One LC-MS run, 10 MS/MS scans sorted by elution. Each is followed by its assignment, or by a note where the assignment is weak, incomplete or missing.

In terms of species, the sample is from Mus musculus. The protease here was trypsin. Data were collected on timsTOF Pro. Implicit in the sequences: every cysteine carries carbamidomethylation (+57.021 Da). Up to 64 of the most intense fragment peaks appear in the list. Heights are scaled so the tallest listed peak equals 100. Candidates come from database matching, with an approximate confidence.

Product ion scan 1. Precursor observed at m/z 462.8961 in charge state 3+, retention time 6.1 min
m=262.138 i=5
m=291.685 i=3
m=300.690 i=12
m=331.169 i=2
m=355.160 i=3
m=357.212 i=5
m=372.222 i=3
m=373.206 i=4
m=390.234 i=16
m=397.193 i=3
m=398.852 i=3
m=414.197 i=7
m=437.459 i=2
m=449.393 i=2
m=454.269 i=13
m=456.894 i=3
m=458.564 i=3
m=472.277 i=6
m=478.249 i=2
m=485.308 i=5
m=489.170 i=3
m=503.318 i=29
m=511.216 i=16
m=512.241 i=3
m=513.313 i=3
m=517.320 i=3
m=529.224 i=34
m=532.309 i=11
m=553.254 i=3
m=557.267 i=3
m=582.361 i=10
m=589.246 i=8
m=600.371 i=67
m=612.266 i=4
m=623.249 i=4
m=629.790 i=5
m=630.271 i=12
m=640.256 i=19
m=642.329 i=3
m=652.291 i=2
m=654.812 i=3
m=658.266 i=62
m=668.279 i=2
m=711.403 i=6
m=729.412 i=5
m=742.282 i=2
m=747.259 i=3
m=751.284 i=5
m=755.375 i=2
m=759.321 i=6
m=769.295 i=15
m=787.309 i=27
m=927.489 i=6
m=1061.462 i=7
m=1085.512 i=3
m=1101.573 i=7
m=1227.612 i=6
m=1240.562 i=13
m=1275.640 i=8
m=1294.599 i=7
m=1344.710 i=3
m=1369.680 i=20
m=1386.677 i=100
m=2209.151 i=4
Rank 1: (-18.01)-ESSKDEEPLKDK (very likely, 90%)
Calculated mass: 1385.6674 Da
Annotated peaks: 262.14 -> y(2); 291.69 -> y(5)-H2O++; 300.69 -> y(5)++; 357.21 -> int. LKD; 372.22 -> y(3)-H2O; 373.21 -> y(3)-NH3; 390.23 -> y(3); 414.20 -> b(4); 456.89 -> precursor-H2O+++; 485.31 -> y(4)-H2O; 503.32 -> y(4); 511.22 -> b(5)-H2O; 529.22 -> b(5); 582.36 -> y(5)-H2O; 600.37 -> y(5); 630.27 -> a(6); 640.26 -> b(6)-H2O; 658.27 -> b(6); 711.40 -> y(6)-H2O; 729.41 -> y(6); 769.30 -> b(7)-H2O; 787.31 -> b(7); 1101.57 -> y(9); 1240.56 -> b(11); 1275.64 -> y(11); 1386.68 -> precursor

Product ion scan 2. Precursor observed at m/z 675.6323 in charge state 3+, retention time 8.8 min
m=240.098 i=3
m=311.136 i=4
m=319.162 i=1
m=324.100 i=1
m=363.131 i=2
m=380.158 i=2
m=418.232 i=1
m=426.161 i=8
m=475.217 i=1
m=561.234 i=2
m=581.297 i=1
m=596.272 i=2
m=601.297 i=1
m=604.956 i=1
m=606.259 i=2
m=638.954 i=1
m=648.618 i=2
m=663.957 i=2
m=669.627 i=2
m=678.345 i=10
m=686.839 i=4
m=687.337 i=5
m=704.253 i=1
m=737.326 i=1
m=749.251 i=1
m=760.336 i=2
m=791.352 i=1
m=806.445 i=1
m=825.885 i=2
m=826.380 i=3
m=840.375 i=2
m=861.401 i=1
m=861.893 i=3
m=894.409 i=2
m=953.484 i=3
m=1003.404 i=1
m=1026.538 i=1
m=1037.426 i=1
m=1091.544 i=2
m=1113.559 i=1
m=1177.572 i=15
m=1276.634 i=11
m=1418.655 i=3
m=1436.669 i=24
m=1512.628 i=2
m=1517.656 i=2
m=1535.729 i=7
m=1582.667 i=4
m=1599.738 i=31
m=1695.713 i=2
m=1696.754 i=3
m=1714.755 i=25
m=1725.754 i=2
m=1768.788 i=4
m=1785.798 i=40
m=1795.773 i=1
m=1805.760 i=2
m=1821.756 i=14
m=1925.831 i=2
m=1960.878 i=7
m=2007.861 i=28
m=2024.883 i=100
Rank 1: (-18.01)-EQADYCVSHM(+15.99)KPYVDGK (likely, 65%)
Annotated peaks: 240.10 -> b(2); 311.14 -> b(3); 319.16 -> y(3); 324.10 -> int. YC; 418.23 -> y(4); 426.16 -> b(4); 475.22 -> int. PYVD; 581.30 -> y(5); 669.63 -> precursor-H2O+++; 678.35 -> y(6); 749.25 -> b(6); 791.35 -> y(13)-H2O++; 806.45 -> y(7); 953.48 -> y(8); 1026.54 -> y(9)-CH4SO; 1177.57 -> y(10); 1276.63 -> y(11); 1418.66 -> y(12)-H2O; 1436.67 -> y(12); 1535.73 -> y(13)-CH4SO; 1599.74 -> y(13); 1696.75 -> y(14)-H2O; 1714.76 -> y(14); 1768.79 -> y(15)-NH3; 1785.80 -> y(15); 1821.76 -> b(15); 2024.88 -> precursor

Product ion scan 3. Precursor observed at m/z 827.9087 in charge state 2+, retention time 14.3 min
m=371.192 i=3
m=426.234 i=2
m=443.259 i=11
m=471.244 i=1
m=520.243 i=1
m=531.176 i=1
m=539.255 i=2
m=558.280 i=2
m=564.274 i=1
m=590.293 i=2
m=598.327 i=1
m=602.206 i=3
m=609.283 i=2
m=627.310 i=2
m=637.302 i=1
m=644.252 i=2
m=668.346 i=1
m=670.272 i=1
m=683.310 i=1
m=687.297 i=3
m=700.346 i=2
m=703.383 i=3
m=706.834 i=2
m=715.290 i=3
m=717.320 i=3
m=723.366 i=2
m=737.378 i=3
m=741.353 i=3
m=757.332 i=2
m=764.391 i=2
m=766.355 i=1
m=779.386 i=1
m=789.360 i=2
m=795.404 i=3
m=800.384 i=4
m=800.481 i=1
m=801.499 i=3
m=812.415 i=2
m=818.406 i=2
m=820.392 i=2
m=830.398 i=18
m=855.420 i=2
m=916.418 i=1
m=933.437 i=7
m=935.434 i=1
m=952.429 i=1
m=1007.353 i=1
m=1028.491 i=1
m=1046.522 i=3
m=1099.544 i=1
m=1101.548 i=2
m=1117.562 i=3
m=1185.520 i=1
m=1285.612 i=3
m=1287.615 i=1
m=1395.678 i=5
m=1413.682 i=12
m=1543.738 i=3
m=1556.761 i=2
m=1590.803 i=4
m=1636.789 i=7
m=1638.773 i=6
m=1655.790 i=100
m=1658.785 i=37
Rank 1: unassigned

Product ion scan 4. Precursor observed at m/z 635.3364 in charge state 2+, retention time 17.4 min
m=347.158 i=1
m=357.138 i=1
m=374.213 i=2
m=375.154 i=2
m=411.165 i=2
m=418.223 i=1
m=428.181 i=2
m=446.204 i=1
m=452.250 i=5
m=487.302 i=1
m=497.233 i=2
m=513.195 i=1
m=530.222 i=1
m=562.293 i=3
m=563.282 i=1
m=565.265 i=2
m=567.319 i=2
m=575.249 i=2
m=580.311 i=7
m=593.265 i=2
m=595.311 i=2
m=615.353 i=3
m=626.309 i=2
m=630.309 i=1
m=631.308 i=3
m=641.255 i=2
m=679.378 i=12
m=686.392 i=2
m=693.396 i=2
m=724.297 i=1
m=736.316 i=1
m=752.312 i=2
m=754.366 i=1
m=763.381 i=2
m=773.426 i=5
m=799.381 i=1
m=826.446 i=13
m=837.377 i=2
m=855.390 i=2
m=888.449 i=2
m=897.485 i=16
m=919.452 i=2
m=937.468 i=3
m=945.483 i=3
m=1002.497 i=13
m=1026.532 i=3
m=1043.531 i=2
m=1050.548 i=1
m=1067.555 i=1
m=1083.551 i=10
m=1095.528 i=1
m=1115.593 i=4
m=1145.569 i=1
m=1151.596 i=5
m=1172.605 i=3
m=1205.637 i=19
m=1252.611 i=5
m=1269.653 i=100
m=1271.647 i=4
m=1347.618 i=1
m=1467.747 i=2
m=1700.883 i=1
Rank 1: PGIGGDSAQLAQR (very likely, 90%)
Calculated mass: 1268.6473 Da
Annotated peaks: 374.21 -> y(3); 487.30 -> y(4); 497.23 -> b(6); 615.35 -> y(5); 686.39 -> y(6); 773.43 -> y(7); 888.45 -> y(8); 945.48 -> y(9); 1002.50 -> y(10); 1095.53 -> b(12); 1115.59 -> y(11); 1172.61 -> y(12); 1269.65 -> precursor

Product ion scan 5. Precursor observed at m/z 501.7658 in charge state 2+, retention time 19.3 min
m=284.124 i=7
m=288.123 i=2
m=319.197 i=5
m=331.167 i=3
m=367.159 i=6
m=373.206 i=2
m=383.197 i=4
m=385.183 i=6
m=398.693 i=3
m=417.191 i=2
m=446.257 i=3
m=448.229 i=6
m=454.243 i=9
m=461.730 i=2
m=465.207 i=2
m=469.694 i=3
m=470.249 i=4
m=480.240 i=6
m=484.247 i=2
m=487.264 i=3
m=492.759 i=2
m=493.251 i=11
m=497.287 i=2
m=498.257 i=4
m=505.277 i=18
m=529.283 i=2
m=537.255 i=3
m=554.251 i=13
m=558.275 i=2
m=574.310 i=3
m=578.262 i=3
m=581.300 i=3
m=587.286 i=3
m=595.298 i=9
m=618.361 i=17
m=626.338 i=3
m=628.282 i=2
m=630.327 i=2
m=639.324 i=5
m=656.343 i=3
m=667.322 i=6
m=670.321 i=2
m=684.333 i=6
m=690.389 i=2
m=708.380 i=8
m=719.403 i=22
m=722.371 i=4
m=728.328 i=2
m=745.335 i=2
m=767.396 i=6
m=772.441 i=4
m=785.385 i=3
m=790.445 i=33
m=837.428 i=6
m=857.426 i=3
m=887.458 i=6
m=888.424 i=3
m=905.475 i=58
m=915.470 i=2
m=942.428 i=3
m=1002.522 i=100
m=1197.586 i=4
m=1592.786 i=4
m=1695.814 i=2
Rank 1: PDATIWTAK (near certain, 99%)
Calculated mass: 1001.5182 Da
Annotated peaks: 284.12 -> b(3); 319.20 -> y(3); 367.16 -> b(4)-H2O; 480.24 -> b(5)-H2O; 487.26 -> y(4)-H2O; 492.76 -> precursor-H2O++; 493.25 -> precursor-NH3++; 498.26 -> b(5); 505.28 -> y(4); 618.36 -> y(5); 656.34 -> a(6); 684.33 -> b(6); 719.40 -> y(6); 772.44 -> y(7)-H2O; 785.39 -> b(7); 790.45 -> y(7); 887.46 -> y(8)-H2O; 905.48 -> y(8); 1002.52 -> precursor

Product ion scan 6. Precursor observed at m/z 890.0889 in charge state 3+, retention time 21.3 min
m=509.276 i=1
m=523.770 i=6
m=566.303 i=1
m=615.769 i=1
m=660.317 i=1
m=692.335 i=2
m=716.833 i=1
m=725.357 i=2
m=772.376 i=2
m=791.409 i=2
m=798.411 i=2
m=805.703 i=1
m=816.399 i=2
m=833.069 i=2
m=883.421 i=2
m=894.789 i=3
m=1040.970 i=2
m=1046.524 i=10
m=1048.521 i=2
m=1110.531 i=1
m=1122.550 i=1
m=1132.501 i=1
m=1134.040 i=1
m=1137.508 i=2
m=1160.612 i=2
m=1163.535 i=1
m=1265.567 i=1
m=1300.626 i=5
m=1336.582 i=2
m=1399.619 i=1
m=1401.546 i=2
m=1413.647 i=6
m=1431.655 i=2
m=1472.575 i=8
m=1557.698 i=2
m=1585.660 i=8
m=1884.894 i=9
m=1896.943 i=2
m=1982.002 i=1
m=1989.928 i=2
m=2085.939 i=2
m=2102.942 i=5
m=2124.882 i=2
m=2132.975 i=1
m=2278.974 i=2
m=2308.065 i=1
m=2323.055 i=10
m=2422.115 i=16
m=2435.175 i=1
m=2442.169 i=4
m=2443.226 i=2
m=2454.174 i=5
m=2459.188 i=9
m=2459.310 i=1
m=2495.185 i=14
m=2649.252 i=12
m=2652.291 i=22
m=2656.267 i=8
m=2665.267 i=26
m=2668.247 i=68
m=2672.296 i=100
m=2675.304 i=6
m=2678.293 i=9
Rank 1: VFVGYNSTGAELRHW(+31.99)SDM(+15.99)LANPR (long shot, 20%); alternatively VFVGYNSTGAELRH(+15.99)W(+31.99)SDMLANPR (long shot, 15%)
Positional isomers that this scan does not fully resolve.
Annotated peaks (best match): 566.30 -> b(5); 772.38 -> y(12)++; 1040.97 -> b(18)-H2O++; 1137.51 -> y(9); 1413.65 -> y(11)-NH3; 1884.89 -> y(16)-NH3; 2085.94 -> y(18)-NH3; 2102.94 -> y(18); 2323.06 -> y(20); 2422.12 -> y(21); 2668.25 -> precursor

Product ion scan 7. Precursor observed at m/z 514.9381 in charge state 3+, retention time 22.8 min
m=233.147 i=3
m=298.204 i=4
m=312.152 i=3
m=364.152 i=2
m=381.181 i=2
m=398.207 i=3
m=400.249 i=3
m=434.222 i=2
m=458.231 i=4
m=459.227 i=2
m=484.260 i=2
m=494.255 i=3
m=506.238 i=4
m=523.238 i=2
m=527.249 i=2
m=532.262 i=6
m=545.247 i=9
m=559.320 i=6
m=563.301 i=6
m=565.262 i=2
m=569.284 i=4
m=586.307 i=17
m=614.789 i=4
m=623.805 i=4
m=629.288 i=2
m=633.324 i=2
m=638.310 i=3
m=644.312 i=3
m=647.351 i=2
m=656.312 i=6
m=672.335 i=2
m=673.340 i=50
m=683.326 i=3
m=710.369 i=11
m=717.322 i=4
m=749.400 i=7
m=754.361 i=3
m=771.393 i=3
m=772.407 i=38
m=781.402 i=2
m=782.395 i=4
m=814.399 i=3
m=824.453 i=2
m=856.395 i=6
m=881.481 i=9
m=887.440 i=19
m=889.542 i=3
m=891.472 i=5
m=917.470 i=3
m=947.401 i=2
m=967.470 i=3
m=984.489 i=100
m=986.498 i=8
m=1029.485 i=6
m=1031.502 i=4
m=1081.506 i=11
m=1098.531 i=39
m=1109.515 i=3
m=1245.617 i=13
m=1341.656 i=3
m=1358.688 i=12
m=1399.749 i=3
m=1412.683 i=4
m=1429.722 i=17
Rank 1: LALFNPDVSWD(-18.01)RK (likely, 65%)
Annotated peaks: 559.32 -> b(5); 569.28 -> y(4)-NH3; 586.31 -> y(4); 614.79 -> y(10)-NH3++; 656.31 -> y(5)-NH3; 673.34 -> y(5); 771.39 -> b(7); 772.41 -> y(6); 887.44 -> y(7); 967.47 -> y(8)-NH3; 984.49 -> y(8); 1081.51 -> y(9)-NH3; 1098.53 -> y(9); 1245.62 -> y(10); 1341.66 -> y(11)-NH3; 1358.69 -> y(11); 1412.68 -> y(12)-NH3; 1429.72 -> y(12)

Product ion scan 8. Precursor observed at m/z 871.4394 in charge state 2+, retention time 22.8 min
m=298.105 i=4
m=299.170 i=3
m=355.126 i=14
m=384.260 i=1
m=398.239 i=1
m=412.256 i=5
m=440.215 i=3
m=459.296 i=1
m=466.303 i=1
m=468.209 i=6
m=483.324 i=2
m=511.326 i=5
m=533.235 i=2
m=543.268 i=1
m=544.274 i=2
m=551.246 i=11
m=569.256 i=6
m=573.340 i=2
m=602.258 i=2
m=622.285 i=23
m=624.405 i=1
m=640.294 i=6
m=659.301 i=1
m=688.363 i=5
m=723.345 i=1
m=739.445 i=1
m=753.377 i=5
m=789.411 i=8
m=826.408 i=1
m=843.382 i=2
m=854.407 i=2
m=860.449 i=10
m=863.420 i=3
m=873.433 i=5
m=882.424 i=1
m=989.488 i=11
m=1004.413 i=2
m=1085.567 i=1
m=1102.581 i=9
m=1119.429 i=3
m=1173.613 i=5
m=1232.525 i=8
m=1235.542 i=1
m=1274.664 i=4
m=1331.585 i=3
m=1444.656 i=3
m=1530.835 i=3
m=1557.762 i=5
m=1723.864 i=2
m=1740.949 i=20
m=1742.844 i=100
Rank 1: (+27.99)-GPDGLTALEATDNQAIK (very likely, 90%)
Calculated mass: 1740.8530 Da
Annotated peaks: 298.11 -> b(3); 355.13 -> b(4); 440.22 -> a(5); 459.30 -> y(4); 468.21 -> b(5); 551.25 -> b(6)-H2O; 569.26 -> b(6); 573.34 -> y(5); 622.29 -> b(7)-H2O; 640.29 -> b(7); 688.36 -> y(6); 753.38 -> b(8); 789.41 -> y(7); 860.45 -> y(8); 882.42 -> b(9); 989.49 -> y(9); 1102.58 -> y(10); 1173.61 -> y(11); 1274.66 -> y(12)

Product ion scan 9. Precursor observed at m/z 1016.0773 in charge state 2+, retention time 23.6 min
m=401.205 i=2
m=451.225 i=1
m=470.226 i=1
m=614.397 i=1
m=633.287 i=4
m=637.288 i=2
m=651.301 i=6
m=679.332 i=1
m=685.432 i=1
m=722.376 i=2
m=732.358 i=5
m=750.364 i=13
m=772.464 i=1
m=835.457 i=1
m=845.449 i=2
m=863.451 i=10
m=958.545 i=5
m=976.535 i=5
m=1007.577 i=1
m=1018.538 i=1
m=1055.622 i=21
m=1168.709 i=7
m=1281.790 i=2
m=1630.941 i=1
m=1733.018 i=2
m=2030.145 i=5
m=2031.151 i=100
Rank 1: ALDTSYVILPTATATLRPK (very likely, 90%)
Calculated mass: 2030.1412 Da
Annotated peaks: 401.21 -> b(4); 470.23 -> b(5)-H2O; 614.40 -> y(5); 633.29 -> b(6)-H2O; 651.30 -> b(6); 685.43 -> y(6); 722.38 -> a(7); 732.36 -> b(7)-H2O; 750.36 -> b(7); 772.46 -> y(14)++; 835.46 -> a(8); 845.45 -> b(8)-H2O; 863.45 -> b(8); 976.54 -> b(9); 1007.58 -> precursor-NH3++; 1055.62 -> y(10); 1168.71 -> y(11); 1281.79 -> y(12); 1630.94 -> y(15); 2031.15 -> precursor

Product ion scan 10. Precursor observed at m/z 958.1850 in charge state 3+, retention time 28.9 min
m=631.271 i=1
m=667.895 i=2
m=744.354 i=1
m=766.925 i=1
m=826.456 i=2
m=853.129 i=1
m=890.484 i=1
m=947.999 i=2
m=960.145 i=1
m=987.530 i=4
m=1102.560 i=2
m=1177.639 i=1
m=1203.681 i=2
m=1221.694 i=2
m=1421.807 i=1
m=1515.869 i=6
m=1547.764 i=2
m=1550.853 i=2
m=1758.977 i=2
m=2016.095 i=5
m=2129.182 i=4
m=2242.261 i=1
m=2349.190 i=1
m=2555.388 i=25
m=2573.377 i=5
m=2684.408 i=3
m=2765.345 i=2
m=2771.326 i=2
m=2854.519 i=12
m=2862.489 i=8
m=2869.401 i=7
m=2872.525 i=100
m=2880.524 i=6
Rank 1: IGEW(+15.99)ELIQESGVPLKPLFGPGYTGIR (toss-up, 40%)
Annotated peaks: 631.27 -> b(5); 744.35 -> b(6); 1177.64 -> y(11); 1515.87 -> y(14); 1758.98 -> y(17); 2016.10 -> y(19); 2129.18 -> y(20); 2242.26 -> y(21); 2555.39 -> y(23)-H2O; 2573.38 -> y(23); 2684.41 -> y(24)-H2O; 2872.53 -> precursor